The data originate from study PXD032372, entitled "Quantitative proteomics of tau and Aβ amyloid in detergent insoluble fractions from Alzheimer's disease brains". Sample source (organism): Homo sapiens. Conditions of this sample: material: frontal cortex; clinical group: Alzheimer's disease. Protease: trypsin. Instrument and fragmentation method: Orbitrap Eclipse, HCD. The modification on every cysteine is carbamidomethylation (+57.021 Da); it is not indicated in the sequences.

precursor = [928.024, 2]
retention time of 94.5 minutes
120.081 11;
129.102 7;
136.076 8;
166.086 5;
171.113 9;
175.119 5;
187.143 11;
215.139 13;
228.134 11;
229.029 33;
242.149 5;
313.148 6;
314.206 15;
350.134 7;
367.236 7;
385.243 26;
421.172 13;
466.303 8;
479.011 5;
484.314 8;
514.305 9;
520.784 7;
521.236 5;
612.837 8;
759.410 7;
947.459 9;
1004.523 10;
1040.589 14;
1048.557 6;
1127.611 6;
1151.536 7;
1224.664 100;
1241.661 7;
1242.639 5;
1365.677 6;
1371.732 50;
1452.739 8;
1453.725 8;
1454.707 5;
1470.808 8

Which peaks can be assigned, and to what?
imm. F 120.081 | int(VA) 171.113 | y1 175.119 | a2 187.143 | b2 215.139 | b3 314.206 | b4-H2O 367.236 | b4 385.243 | b5-H2O 466.303 | b5 484.314 | y12(2+) 612.837 | y7 759.410 | y10 1040.589 | y11 1127.611 | y12 1224.664 | y13 1371.732 | y14 1470.808

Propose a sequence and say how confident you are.
1) TIVAVFPSPLAAQNASLR | 99%

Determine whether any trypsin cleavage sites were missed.
It has none.

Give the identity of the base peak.
The ion observed at m/z 1224.664 is y12. It represents the last 12 residues (PSPLAAQNASLR), charge 1+.

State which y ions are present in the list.
y1, y7, y10, y11, y12, y13 and y14.